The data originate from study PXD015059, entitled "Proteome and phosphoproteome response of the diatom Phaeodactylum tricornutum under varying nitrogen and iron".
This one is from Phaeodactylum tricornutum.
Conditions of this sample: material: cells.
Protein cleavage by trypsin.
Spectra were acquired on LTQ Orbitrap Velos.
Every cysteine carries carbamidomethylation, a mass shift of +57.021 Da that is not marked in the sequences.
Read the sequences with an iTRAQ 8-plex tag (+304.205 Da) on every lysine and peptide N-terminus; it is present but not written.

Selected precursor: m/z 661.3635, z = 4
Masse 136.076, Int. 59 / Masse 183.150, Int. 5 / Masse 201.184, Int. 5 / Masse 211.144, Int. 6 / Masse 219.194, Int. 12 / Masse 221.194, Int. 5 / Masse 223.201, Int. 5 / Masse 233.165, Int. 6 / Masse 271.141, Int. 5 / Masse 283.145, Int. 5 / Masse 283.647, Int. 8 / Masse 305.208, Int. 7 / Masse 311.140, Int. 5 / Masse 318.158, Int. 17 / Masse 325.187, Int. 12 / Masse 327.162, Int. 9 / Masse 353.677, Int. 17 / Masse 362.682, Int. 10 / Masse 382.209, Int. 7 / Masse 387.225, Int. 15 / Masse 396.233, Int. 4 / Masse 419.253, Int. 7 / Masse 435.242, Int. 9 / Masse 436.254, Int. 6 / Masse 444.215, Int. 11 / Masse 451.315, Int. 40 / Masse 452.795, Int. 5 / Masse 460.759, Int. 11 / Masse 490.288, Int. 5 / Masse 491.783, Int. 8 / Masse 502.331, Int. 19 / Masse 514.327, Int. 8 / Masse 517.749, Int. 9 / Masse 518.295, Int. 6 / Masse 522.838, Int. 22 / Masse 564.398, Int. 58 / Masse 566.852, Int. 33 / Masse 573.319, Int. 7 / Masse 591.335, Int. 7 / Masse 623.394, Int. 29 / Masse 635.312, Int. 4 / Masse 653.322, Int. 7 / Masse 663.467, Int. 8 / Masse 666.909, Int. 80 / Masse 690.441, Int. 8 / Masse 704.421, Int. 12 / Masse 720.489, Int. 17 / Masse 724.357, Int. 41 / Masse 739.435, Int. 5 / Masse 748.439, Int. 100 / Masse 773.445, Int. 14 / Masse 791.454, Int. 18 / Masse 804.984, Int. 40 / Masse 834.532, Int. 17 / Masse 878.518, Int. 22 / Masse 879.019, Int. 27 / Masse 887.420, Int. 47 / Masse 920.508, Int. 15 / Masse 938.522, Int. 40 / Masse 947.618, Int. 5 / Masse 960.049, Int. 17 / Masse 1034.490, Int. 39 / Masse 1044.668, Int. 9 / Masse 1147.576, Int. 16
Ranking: {"NM[Oxidation]SAYFLYSIEVRPTVK": "firm, 99%"}
Modified residues: oxidation on M2 | Molecular formula: C107[13C]14H192N28[15N]2O33S | Calculated monoisotopic mass: 2641.4399 Da | Backbone bonds with an ion: 12 of 16 | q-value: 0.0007 | From protein: HMG box domain-containing protein (PTTT1_LOCUS4182, A0A8J9TDQ7) | Protein positions: 62-78 | Order not fixed by the main ion series: M2-S3, R13-V16
Fragment annotation:
| m/z | ion |
|---|---|
| 748.439 | y10 2+ |
| 666.909 | y9 2+ |
| 136.076 | imm(Y) |
| 887.420 | b5 |
| 724.357 | b4 |
| 451.315 | y1 |
| 804.984 | y11 2+ |
| 1034.490 | b6 |
| 566.852 | y7 2+ |
| 623.394 | y8 2+ |
| 879.019 | y12 2+ isotope |
| 878.518 | y12 2+ |
| 502.331 | y6 2+ |
| 960.049 | y13 2+ |
| 1147.576 | b7 |
| 653.322 | b3 |
| 419.253 | b1 |
| 283.145 | internal YF-CO |
| 739.435 | y10-H2O 2+ |
| 452.795 | y5 2+ |
| 311.140 | internal YF |
| 635.312 | b3-H2O |